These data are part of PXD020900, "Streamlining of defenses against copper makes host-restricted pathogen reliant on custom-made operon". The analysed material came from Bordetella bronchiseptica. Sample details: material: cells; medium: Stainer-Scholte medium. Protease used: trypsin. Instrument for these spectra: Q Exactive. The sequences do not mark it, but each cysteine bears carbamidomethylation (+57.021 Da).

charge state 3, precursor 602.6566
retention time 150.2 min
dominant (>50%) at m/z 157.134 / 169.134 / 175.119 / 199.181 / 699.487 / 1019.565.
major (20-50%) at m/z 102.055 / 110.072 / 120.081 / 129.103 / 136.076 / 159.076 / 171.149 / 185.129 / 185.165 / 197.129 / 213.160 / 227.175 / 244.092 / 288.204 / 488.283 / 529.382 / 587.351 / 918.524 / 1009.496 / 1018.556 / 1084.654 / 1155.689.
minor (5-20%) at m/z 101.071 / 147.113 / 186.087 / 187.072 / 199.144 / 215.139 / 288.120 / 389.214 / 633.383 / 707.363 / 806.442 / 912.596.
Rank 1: VVWHANVAAGDVVVVDR
ID confidence: 90%
PTMs: none | Chemical formula: C81H128N24O23 | Calculated mass: 1804.9584 Da | Bonds covered: 6 of 16 | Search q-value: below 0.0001 | Source protein: Orn/Lys/Arg decarboxylase, major domain protein (L490_0597, A0ABR4RLS0) | Location: 247-263 | Protein's organism: Bordetella bronchiseptica | Precursor neutral mass: 1804.948 Da
Explained peaks:
  110.072 H immonium
  171.149 a2
  175.119 y1
  199.144 b2
  389.214 y3
  488.283 y4
  587.351 y5
  707.363 b6